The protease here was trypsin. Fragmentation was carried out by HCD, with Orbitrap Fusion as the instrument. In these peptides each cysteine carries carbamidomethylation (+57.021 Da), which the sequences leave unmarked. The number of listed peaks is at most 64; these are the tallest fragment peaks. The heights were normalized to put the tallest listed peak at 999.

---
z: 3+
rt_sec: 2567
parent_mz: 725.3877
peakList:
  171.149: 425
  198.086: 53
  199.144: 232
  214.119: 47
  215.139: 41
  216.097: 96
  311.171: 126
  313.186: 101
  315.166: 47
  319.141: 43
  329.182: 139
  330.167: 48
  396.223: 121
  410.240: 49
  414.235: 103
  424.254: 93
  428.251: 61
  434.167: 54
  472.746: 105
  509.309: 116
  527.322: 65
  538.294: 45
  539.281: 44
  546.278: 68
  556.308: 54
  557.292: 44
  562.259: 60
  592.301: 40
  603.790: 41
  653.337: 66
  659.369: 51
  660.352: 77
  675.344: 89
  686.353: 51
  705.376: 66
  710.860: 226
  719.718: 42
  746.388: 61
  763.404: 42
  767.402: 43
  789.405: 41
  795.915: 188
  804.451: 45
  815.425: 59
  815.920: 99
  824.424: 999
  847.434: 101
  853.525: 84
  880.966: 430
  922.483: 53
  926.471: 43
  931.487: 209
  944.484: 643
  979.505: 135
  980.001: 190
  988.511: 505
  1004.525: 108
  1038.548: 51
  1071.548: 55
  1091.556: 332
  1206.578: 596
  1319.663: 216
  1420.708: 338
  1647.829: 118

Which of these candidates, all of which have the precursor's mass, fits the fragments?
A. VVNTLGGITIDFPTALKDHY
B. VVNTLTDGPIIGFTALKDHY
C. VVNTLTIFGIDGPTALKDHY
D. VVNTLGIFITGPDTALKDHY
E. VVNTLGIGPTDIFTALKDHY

A, i.e. VVNTLGGITIDFPTALKDHY. b and y ions with a match: 26 for A, 15 for B, 17 for C, 16 for D and 18 for E.

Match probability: 99%
Marked peaks: y15(2+) 824.424, y8 944.484, y10 1206.578, y18(2+) 988.511, y16(2+) 880.966, a2 171.149, y12 1420.708, y9 1091.556, b2 199.144, y12(2+) 710.860, y11 1319.663, y17(2+) 931.487, y18-17(2+) 980.001, y14(2+) 795.915, NTL internal 329.182, y18-18(2+) 979.505, NTL-18 internal 311.171, b4-18 396.223, y15 1647.829, b5-18 509.309, y8(2+) 472.746, b4 414.235, b3 313.186, y7 847.434, y15-18(2+) M+1 815.920, NT internal 216.097, y5 675.344, y9(2+) 546.278, b5 527.322, VNTL internal 428.251, y6 746.388, y4 562.259, y15-18(2+) 815.425, y3 434.167, y17-18(2+) 922.483, NT-18 internal 198.086, TID internal 330.167, VN internal 214.119, VNT internal 315.166, y8-18 926.471, y2 319.141, y13(2+) 767.402, precursor-17(3+) 719.718, TL internal 215.139, y10(2+) 603.790